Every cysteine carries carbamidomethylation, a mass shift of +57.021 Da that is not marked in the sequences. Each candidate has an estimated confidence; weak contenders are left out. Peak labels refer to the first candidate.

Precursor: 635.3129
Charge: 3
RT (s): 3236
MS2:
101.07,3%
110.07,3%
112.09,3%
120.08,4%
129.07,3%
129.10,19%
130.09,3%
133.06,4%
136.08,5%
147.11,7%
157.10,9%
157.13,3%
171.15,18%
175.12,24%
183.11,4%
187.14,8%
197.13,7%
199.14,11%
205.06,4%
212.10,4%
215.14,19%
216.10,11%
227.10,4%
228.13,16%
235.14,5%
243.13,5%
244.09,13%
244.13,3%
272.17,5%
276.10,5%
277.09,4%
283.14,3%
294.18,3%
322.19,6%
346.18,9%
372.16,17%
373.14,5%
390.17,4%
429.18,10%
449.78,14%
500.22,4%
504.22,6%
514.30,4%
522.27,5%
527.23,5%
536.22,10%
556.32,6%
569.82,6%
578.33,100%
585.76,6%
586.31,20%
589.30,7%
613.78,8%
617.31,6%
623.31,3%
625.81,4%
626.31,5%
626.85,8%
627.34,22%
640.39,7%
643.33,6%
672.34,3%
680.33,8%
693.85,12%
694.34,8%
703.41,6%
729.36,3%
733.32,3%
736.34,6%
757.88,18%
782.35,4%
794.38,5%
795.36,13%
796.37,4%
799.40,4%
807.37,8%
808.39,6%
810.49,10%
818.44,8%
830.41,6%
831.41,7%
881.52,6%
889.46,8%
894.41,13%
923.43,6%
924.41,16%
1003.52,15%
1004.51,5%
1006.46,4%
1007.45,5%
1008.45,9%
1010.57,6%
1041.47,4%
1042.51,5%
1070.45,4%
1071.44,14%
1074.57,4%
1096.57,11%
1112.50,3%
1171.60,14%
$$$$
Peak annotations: 147.11 -> y1 +K | 703.41 -> y6 | 818.44 -> y7 +D | 889.46 -> y8 +A | 1003.52 -> y9 +N | 1074.57 -> y10 +A | 1171.60 -> y11 +P | 586.31 -> y11++ | 643.33 -> y12++ +N | 693.85 -> y13++ +T | 729.36 -> y14++ +A | 757.88 -> y15++ +G | 831.41 -> y16++ +M[+15.9949] | 243.13 -> b2 +EI | 390.17 -> b3 +M[+15.9949] | 733.32 -> b7 | 129.10 -> y1-H2O | 130.09 -> y1-NH3 | 799.40 -> y16-CH4SO++ | 372.16 -> b3-H2O | 429.18 -> b4-H2O | 500.22 -> b5-H2O | 215.14 -> a2 | 276.10 -> int M[+15.9949]GA | 283.14 -> int NPA | 373.14 -> int ADEG | 112.09 -> imm R-NH3
Putative peptide: EIM[+15.9949]GATNPANADEGTIRK (prob. 99%)
Chemical formula: C77H130N24O30S
Calculated monoisotopic mass: 1902.9105 Da
Cleavages seen: 12 of 17
Observed mass: 1902.917 Da
Order taken from the database: E1-I2, E13-R17

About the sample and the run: The enzyme used for digestion was trypsin. These are HCD spectra acquired on Orbitrap Exploris 480.